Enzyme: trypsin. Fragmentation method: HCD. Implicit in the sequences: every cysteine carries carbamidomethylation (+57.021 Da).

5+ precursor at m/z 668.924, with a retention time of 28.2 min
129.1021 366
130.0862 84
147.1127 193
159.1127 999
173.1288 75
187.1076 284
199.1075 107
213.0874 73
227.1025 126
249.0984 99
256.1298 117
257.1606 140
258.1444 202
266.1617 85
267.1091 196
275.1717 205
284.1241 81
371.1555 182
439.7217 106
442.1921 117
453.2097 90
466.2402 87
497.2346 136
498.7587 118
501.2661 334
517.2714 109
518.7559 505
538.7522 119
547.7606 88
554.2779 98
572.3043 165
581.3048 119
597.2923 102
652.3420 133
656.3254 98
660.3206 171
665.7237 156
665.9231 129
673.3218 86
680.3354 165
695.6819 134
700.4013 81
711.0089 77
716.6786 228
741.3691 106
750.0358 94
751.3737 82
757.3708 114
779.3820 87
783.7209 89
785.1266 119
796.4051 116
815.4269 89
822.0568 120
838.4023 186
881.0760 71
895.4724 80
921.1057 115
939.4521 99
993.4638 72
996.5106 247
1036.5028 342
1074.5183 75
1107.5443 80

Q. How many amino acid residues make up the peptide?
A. Its length is 29 residues.

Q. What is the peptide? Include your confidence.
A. SVEHKAPEDTVAEM[Oxidation]KDRDLEQTDKAPEQK (near certain, 99%)

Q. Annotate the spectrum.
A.
ion	m/z
y1-H2O	129.1021
y1-NH3	130.0862
y1	147.1127
a2	159.1127
b2	187.1076
internal-PE-CO	199.1075
internal-PE	227.1025
internal-EH-H2O	249.0984
y2-H2O	257.1606
y2-NH3	258.1444
internal-HK	266.1617
internal-EH	267.1091
y2	275.1717
b8++	439.7217
b4	453.2097
internal-EHKA	466.2402
b9++	497.2346
y4	501.2661
b10-H2O++	538.7522
b10++	547.7606
y5	572.3043
b5	581.3048
b11++	597.2923
b6	652.3420
y6	700.4013
y18+++	716.6786
y7	815.4269
b23+++	881.0760
b9	993.4638
y18++	1074.5183

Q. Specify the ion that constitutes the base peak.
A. The ion a2 gives the peak at m/z 159.1127; it corresponds to the first 2 residues (SV), charge 1+, minus CO.

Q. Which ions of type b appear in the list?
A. b2, b4, b5, b6, b8, b9, b10, b11 and b23.

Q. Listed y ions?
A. y1, y2, y4, y5, y6, y7 and y18.

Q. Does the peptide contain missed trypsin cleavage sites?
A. missed=4; after K5, K15, R17 and K24.